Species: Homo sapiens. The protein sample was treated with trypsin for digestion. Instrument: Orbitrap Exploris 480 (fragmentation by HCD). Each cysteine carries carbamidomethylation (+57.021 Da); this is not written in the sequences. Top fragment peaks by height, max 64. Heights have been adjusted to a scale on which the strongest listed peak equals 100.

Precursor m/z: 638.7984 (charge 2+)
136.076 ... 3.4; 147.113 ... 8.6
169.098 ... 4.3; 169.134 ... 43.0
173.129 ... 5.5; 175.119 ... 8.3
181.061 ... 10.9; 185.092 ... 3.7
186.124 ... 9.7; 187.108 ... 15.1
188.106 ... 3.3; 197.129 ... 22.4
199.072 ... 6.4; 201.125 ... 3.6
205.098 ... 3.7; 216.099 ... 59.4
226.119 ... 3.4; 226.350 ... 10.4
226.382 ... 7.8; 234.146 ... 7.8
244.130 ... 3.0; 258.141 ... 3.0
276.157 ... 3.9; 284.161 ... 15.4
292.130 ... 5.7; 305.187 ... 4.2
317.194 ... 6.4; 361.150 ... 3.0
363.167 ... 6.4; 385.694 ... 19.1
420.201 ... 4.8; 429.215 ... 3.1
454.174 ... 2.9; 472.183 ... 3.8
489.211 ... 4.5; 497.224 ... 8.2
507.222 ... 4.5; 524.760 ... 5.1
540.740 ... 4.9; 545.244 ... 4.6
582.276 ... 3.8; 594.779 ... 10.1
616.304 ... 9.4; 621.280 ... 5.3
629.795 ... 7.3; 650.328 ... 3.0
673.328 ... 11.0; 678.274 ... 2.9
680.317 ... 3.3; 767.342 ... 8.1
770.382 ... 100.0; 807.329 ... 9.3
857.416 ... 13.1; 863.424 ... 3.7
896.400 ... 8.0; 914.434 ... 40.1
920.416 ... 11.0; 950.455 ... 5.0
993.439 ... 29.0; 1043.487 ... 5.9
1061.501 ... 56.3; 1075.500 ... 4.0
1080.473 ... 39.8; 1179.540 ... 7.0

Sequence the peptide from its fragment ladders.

With m/z 638.7984 and charge 2+, the precursor has a neutral mass of 1275.582 Da.

We read the y series from the C-terminus, starting from water plus a proton (19.018):
y1 175.119: +156.101 = R
y3 317.194: +142.075 = maybe A + A
y? 616.304: +299.110 = residues not identified by this step
y? 673.328: +57.024 = G
y? 770.382: +97.054 = P
y? 857.416: +87.034 = S
y? 914.434: +57.018 = G
y? 1061.501: +147.067 = F
Remainder from the last y ion to MH+: 215.09 = possibly N + T, or Q + S (order not shown)

We read the b series from the N-terminus, starting from a proton (1.007):
b2 216.099: +215.092 = possibly N + T, or Q + S (order not shown)
b3 363.167: +147.068 = F
b5 507.222: +144.055 = possibly G + S (order not shown)

These steps get as far as (215.092 Da)FGSPG(299.110 Da)(142.075 Da)R, leaving the gaps open.

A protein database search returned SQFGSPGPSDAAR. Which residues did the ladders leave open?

215.092 = SQ (calculated 215.091)
299.110 = PSD (calculated 299.112)
142.075 = AA (calculated 142.074)
Whole peptide: calculated 1275.584 Da, measured 1275.582.

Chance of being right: 0.99
Annotation:
175.12: y1
317.19: y3
616.30: y6
673.33: y7
770.38: y8
385.69: y8²⁺
857.42: y9
429.22: y9²⁺
914.43: y10
1061.50: y11
216.10: b2
363.17: b3
507.22: b5
420.20: y9-H2O²⁺
1043.49: y11-H2O
199.07: b2-NH3
489.21: b5-H2O
188.11: a2
629.80: prec-H2O²⁺
185.09: SP internal
205.10: FG internal
292.13: FGS internal